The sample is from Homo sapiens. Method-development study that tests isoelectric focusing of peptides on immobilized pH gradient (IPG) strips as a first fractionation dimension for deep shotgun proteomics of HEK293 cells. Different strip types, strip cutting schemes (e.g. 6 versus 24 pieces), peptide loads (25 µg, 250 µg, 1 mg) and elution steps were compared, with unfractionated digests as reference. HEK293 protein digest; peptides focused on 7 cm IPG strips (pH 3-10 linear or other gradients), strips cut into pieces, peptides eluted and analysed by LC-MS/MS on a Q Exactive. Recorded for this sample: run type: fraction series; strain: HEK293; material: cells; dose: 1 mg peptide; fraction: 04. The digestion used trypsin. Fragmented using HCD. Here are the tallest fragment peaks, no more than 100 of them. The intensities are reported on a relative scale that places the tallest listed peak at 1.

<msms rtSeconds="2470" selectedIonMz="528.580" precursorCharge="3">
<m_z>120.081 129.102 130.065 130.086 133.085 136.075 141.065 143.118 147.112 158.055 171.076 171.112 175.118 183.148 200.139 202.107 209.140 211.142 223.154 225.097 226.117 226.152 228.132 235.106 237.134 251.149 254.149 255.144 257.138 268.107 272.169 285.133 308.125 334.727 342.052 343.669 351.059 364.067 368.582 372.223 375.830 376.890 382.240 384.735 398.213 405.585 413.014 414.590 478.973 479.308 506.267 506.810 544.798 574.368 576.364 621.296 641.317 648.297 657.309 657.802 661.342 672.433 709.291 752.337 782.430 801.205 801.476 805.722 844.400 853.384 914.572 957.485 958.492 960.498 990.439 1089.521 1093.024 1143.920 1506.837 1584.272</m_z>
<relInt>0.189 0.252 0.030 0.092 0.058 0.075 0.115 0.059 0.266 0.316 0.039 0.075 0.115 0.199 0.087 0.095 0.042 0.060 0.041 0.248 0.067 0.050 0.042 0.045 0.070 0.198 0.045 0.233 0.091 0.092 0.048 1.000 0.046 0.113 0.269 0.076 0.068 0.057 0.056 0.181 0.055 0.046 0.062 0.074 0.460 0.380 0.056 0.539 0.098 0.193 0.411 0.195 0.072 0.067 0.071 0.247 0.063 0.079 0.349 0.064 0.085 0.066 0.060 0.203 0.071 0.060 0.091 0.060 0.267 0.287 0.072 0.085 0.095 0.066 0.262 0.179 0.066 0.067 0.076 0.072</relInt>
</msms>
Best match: (carb)-NISHVHTMDFSPR
Reliability: 99%
Modifications: carbamylation on the N-terminus; Chemical formula: C67H102N22O21S; Theoretical neutral mass: 1582.7311 Da; Explained intensity: 26%; Protein: U3 small nucleolar RNA-associated protein 18 homolog (UTP18, Q9Y5J1); Location: 520-532; Species: Homo sapiens; Order taken from the database: S3-H4, F10-S11
Peak annotations: 506.267 = y4 | 657.309 = y11++ | 158.055 = b1 | 853.384 = y7 | 990.439 = y8 | 621.296 = y5 | 255.144 = y2-NH3 | 752.337 = y6 | 120.081 = imm F | 1089.521 = y9 | 175.118 = y1 | 648.297 = y11-H2O++ | 272.169 = y2